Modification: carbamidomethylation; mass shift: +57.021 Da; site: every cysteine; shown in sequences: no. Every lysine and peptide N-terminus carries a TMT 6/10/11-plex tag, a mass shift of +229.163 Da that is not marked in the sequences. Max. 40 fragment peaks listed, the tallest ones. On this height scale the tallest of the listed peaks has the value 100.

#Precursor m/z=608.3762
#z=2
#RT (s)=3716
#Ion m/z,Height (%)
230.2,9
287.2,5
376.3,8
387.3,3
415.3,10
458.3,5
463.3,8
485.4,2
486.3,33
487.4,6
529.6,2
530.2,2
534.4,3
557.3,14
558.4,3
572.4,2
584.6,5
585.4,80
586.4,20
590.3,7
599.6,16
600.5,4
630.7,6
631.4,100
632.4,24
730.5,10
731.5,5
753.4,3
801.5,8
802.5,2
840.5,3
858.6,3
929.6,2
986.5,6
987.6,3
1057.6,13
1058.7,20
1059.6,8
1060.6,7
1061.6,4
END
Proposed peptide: GQAVPASK
Certainty: 99%
Formula: C48[13C]8H96N12[15N]2O15
Bond coverage: 7 of 7
Protein: Synaptopodin (SYNPO, Q8N3V7)
Position in protein: 600-607
Species: Homo sapiens
Observed mass: 1214.738 Da
Residues the ladder does not order: none
Annotated peaks: 287.2 is b1, 376.3 is y1, 387.3 is a2, 415.3 is b2, 458.3 is a3, 463.3 is y2, 486.3 is b3, 487.4 is b3 13C, 534.4 is y3, 557.3 is a4, 585.4 is b4, 586.4 is b4 13C, 599.6 is p-H2O++, 631.4 is y4, 632.4 is y4 13C, 730.5 is y5, 731.5 is y5 13C, 753.4 is b6, 801.5 is y6, 802.5 is y6 13C, 840.5 is b7, 929.6 is y7

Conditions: The biological source of the sample is Homo sapiens. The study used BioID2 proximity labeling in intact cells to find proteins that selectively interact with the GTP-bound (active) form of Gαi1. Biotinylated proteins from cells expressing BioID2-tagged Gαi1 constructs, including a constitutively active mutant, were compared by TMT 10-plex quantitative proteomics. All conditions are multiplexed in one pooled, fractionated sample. Protein cleavage by trypsin. How were the spectra acquired? On Orbitrap Fusion, using CID. The fragment scans are low resolution (about ±0.5 m/z).